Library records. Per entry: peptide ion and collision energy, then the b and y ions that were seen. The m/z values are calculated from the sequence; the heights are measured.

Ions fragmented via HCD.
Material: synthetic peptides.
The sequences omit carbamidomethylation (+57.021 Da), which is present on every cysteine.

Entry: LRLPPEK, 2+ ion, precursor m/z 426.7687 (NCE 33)
147.113, 77 "y1" / 240.668, 35 "b4(2+)" / 270.192, 24 "b2" / 373.208, 14 "y3" / 383.277, 100 "b3"
470.261, 8 "y4" / 480.329, 16 "b4" / 706.425, 51 "b6"

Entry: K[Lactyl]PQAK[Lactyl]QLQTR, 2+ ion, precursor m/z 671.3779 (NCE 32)
175.119, 87 "y1" / 276.167, 11 "y2" / 298.176, 21 "b2" / 349.198, 3 "b5(2+)" / 404.225, 25 "y3"
426.235, 32 "b3" / 497.272, 26 "b4" / 517.309, 9 "y4" / 522.793, 13 "y8(2+)" / 571.320, 100 "y9(2+)"
645.368, 18 "y5" / 697.388, 7 "b5" / 825.446, 5 "b6" / 845.484, 37 "y6" / 916.521, 34 "y7"
938.531, 3 "b7" / 1044.580, 26 "y8" / 1066.589, 3 "b8" / 1141.632, 19 "y9" / 1167.637, 4 "b9"

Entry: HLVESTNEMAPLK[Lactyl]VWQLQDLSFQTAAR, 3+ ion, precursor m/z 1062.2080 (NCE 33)
175.119, 30 "y1" / 246.156, 8 "y2" / 251.150, 19 "b2" / 317.193, 9 "y3" / 350.219, 8 "b3"
418.241, 20 "y4" / 455.717, 3 "b8(2+)" / 479.261, 17 "b4" / 546.299, 16 "y5" / 566.293, 4 "b5"
605.282, 3 "b11(2+)" / 667.341, 4 "b6" / 693.368, 25 "y6" / 761.882, 4 "b13(2+)" / 780.400, 41 "y7"
781.384, 20 "b7" / 782.399, 5 "y13(2+)" / 893.484, 44 "y8" / 904.456, 6 "b15(2+)" / 910.427, 26 "b8"
1008.511, 48 "y9" / 1025.027, 3 "b17(2+)" / 1041.467, 40 "b9" / 1112.504, 100 "b10" / 1136.569, 61 "y10"
1209.557, 4 "b11" / 1249.654, 72 "y11" / 1322.641, 21 "b12" / 1377.712, 30 "y12" / 1522.757, 14 "b13"
1563.791, 38 "y13" / 1621.825, 20 "b14" / 1662.860, 14 "y14" / 1862.976, 3 "y15"

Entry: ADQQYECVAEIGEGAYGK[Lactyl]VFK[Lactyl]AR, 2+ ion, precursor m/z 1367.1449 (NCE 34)
175.119, 24 "y1" / 187.071, 5 "b2" / 246.156, 14 "y2" / 315.130, 14 "b3" / 443.188, 14 "b4"
446.272, 18 "y3" / 593.341, 27 "y4" / 606.252, 15 "b5" / 692.409, 19 "y5" / 735.294, 6 "b6"
892.525, 4 "y6" / 949.547, 19 "y7" / 1112.610, 20 "y8" / 1183.647, 8 "y9" / 1240.668, 41 "y10"
1369.711, 16 "y11" / 1426.733, 100 "y12" / 1539.817, 41 "y13" / 1668.859, 20 "y14" / 1739.896, 33 "y15"
1838.965, 7 "y16"

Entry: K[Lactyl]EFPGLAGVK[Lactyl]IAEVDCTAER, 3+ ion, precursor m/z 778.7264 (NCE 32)
175.119, 100 "y1" / 239.121, 2 "b3(2+)" / 304.162, 19 "y2" / 330.166, 36 "b2" / 372.700, 21 "b6(2+)"
375.199, 32 "y3" / 408.219, 17 "b7(2+)" / 436.729, 5 "b8(2+)" / 476.246, 32 "y4" / 477.234, 99 "b3"
574.287, 7 "b4" / 586.322, 26 "b10(2+)" / 631.309, 27 "b5" / 642.864, 8 "b11(2+)" / 744.393, 28 "b6"
792.438, 2 "b14(2+)" / 815.430, 94 "b7" / 872.451, 81 "b8" / 971.520, 78 "b9" / 980.490, 5 "b17(2+)"
1171.636, 59 "b10" / 1590.779, 3 "y14"